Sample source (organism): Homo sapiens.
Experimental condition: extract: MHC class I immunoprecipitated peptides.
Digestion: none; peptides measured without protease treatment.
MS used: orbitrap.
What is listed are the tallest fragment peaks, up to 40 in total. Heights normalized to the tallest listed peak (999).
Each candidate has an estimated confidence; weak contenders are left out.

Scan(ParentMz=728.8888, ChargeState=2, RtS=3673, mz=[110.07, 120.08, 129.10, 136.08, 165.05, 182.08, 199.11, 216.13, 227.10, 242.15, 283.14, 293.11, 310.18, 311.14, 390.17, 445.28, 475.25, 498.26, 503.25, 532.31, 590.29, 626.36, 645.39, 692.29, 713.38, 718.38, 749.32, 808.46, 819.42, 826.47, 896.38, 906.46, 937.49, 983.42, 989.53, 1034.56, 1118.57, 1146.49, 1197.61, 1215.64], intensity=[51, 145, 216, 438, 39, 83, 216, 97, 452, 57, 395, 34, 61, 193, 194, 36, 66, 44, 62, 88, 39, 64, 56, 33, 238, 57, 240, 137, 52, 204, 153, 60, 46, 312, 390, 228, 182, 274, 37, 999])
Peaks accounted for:
  136.08 Y immonium
  182.08 y1
  199.11 PE-CO internal
  216.13 SK internal
  227.10 PE internal
  242.15 b3
  293.11 EY internal
  310.18 y2
  390.17 PEY internal
  445.28 KTSK internal
  498.26 y4
  503.25 LPEY internal
  590.29 PEYLS internal
  626.36 y5
  713.38 y6
  718.38 PEYLSK internal
  808.46 y7-H2O
  826.47 y7
  989.53 y8
  1118.57 y9
  1197.61 y10-H2O
  1215.64 y10
Peptide matches:
1) AGLPEYLSKTSKY (confidence 99%)
Molecular formula: C67H105N15O21
Calculated monoisotopic mass: 1455.7609 Da
Precursor error: +1.4 ppm
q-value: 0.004
From protein: Transient receptor potential cation channel subfamily V member 2 (TRPV2, Q9Y5S1)
Taxon: Homo sapiens
Residues whose order the peaks leave open: A1-L3, T10-S11